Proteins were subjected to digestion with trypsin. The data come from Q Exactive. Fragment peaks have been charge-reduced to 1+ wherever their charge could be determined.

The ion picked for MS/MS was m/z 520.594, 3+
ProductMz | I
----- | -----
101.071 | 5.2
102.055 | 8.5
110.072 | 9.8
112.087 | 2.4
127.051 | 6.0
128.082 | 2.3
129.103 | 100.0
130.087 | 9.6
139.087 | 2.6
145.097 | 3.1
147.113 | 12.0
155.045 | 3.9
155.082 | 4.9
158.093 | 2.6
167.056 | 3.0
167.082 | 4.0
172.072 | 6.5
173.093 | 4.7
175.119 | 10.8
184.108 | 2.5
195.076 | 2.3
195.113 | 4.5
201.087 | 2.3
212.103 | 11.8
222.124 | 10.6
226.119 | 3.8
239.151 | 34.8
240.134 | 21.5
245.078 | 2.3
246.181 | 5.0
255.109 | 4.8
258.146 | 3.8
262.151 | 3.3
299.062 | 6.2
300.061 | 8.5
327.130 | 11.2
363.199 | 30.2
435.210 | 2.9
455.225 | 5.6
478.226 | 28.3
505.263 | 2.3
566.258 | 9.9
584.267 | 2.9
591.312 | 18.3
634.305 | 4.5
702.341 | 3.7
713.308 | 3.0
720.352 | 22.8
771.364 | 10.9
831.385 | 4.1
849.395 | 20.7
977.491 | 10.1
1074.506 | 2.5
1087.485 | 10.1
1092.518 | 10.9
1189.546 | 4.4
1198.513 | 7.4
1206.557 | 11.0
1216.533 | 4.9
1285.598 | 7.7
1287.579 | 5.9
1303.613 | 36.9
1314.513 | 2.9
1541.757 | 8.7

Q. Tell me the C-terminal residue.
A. The residue is arginine (R).

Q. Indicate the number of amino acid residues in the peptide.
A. A total of 13 residues.

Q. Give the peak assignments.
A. y1 (175.119), y2 (262.151), y3 (363.199), y4 (478.226), y5 (591.312), y6 (720.352), y7 (849.395), y8 (977.491), y9 (1092.518), y10 (1206.557), y11 (1303.613), y11+++ (435.210), y1-NH3 (158.093), y6-H2O (702.341), y7-H2O (831.385), y9-H2O (1074.506), y11-H2O (1285.598), b2-H2O (239.151), b2-NH3 (240.134), b4-NH3++ (226.119), b5-NH3 (566.258), a1 (101.071), int(PN-CO) (184.108), int(PN) (212.103), int(KE) (258.146), int(PND) (327.130), int(KPND) (455.225), int(PNDKE) (584.267), int(PNDKEE) (713.308), imm. E (102.055), imm. R-NH3 (112.087)

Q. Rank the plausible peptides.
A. QKPNDKEEIDTSR
Est. probability: 99%